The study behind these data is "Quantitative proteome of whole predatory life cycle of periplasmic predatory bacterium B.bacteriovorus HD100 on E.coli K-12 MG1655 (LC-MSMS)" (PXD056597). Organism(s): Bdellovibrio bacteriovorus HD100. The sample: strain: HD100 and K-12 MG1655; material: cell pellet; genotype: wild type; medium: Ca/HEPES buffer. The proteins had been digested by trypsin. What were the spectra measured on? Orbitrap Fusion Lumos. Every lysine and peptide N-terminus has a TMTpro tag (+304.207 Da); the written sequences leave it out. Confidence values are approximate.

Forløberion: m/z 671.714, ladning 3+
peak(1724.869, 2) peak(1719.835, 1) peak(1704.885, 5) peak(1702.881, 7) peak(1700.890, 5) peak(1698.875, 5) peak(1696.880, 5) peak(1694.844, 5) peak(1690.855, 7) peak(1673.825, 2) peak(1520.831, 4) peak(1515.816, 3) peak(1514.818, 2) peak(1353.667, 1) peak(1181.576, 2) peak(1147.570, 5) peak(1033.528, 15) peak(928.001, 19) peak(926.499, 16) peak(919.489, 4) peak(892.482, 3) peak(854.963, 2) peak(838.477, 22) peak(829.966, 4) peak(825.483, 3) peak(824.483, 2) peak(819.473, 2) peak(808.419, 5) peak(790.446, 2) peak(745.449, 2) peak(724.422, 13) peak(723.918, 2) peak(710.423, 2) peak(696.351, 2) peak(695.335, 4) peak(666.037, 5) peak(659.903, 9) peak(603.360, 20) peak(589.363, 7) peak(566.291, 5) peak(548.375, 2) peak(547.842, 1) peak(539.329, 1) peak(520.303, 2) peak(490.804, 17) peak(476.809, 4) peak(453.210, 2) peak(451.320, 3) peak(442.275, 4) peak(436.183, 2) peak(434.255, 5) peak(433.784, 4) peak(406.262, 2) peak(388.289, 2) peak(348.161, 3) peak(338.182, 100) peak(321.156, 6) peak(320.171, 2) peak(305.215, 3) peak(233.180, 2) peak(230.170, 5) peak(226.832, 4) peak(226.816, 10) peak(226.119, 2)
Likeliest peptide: EKNPQIEIDYR
Posterior probability: 0.99
Lower-ranked matches: none close
Backbone bonds with an ion: 9 of 10
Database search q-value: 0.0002
From protein: Hydroxymethylbilane synthase (hemC, Q6MHU0)
Residues: 26-36
Organism: Bdellovibrio bacteriovorus
Residues the ladder does not order: Y10-R11
Peak identities:
m/z 226.119: internal PQ
m/z 305.215: cleaved tag
m/z 320.171: y_2-H2O
m/z 321.156: y_2-NH3
m/z 338.182: y_2
m/z 406.262: a_1
m/z 433.784: b_2²⁺
m/z 434.255: b_1
m/z 436.183: y_3-NH3
m/z 453.210: y_3
m/z 490.804: b_3²⁺
m/z 539.329: b_4²⁺
m/z 566.291: y_4
m/z 603.360: b_5²⁺
m/z 659.903: b_6²⁺
m/z 666.037: p-NH3³⁺
m/z 695.335: y_5
m/z 696.351: internal PQIEID
m/z 724.422: b_7²⁺
m/z 790.446: y_10²⁺
m/z 808.419: y_6
m/z 829.966: b_9-NH3²⁺
m/z 838.477: b_9²⁺
m/z 1033.528: y_8
m/z 1147.570: y_9